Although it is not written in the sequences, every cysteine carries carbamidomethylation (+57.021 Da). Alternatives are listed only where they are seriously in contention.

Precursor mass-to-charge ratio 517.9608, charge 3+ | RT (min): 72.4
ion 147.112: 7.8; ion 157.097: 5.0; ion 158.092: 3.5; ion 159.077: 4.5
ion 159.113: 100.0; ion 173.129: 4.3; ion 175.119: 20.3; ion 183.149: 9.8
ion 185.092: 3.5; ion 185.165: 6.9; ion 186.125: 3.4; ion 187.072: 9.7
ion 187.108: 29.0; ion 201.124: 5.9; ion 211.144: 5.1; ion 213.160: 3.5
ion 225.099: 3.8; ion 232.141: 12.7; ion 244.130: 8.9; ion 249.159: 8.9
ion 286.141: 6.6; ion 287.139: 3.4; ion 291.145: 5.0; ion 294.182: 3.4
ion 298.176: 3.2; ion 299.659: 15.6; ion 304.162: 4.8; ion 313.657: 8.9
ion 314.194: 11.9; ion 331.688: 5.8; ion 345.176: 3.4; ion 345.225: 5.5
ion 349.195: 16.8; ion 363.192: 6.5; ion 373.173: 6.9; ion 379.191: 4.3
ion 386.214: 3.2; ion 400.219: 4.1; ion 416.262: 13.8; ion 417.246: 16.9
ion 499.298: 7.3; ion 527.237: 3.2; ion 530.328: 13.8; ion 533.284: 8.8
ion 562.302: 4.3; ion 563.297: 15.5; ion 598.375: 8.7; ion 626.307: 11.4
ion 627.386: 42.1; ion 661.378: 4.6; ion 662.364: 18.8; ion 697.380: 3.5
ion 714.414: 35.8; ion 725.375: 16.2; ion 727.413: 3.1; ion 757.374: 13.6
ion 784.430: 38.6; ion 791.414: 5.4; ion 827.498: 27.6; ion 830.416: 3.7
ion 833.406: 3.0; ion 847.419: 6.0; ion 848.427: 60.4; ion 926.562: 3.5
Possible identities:
  KHNM(+15.99)VVISPILER: confident
Formula: C68H118N20O19S | Calculated monoisotopic mass: 1550.8603 Da | Precursor error: +0.2 ppm | Bonds covered: 9 of 12 | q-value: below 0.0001 | Protein: Beta-ureidopropionase (Upb1, Q03248) | Location: 157-169 | Taxon: Rattus norvegicus | Measured neutral mass: 1550.861 Da
Assigned peaks:
y1-NH3 158.092
y1 175.119
int ISP 298.176
y2 304.162
b5^2 313.657
y5^2 314.194
y6-NH3^2 349.195
b6^2 363.192
y3-NH3 400.219
y3 417.246
b4 527.237
y4 530.328
b5 626.307
y5 627.386
b6-CH4SO 661.378
a6 697.380
y6 714.414
b6 725.375
y7 827.498
y8 926.562

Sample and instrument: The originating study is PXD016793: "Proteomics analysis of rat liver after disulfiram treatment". The origin of the sample is Rattus norvegicus. Recorded for this sample: strain: Sprague-Dawley; material: liver; treatment: disulfiram; dose: 100 mg/kg body weight; medium: standard diet; time: 12 weeks. Protein cleavage by trypsin. The instrument in this experiment was Q Exactive; ions were fragmented by HCD.